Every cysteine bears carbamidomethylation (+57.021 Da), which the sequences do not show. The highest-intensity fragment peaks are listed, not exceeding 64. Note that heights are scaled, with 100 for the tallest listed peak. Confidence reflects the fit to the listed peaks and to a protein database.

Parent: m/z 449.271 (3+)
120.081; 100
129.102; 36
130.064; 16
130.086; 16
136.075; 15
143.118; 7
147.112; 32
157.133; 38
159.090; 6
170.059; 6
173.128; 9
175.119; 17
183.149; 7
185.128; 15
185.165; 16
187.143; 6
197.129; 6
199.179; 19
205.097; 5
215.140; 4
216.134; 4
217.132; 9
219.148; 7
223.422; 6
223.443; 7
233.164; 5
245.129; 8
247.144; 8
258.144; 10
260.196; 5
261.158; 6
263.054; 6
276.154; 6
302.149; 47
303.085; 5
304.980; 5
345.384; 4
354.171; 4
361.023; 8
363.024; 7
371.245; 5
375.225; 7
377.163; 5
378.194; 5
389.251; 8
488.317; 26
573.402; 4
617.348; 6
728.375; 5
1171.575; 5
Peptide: KFIVLQELVEK (0.99)
Modified residues: none; Formula: C64H108N14O17; Calculated monoisotopic mass: 1344.8017 Da; Share of listed intensity explained: 42%; Backbone bonds with an ion: 6 of 10; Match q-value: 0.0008; Protein match: U3 small nucleolar RNA-associated protein 15 homolog (Utp15, Q8C7V3); Protein's organism: Mus musculus; Neutral mass: 1344.791 Da; Order taken from the database: K1-I3, L5-Q6, E7-L8
What each peak is: 120.081: Imm-F, 129.102: y1-H2O, 130.086: y1-NH3, 147.112: y1, 258.144: y2-H2O, 276.154: y2, 371.245: b3-H2O, 375.225: y3, 389.251: b3, 488.317: b4, 617.348: y5, 728.375: y6-NH3

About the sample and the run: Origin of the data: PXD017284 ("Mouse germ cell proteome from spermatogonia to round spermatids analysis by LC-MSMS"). This one is from Mus musculus. Recorded for this sample: material: male germ cells; fraction: fraction 4. Peptides were generated by digestion with trypsin. Measured on Q Exactive HF (HCD).